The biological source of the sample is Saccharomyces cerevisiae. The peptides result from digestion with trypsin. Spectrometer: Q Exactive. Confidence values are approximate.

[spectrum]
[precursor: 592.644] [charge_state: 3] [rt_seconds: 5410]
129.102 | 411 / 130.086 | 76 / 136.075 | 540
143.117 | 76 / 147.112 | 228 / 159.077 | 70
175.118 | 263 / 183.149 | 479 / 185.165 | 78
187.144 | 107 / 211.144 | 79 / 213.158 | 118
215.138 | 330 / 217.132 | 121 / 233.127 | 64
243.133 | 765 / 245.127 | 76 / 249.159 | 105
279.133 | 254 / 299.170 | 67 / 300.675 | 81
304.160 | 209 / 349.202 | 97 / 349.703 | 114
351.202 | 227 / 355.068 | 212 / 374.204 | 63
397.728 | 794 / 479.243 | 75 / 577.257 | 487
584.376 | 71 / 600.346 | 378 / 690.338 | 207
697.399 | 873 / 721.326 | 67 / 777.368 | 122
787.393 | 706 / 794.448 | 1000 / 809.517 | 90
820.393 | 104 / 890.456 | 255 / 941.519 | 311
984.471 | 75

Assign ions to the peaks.
175.118: y1 +R; 304.160: y2 +E; 577.257: y5 +GTD; 690.338: y6 +I; 787.393: y7 +P; 777.368: b6; 890.456: b7 +I; 249.159: a2; 136.075: Imm-Y

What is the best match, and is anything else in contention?
YLQEKDIVPIGTDER [firm, 99%]

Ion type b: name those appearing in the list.
b6 and b7.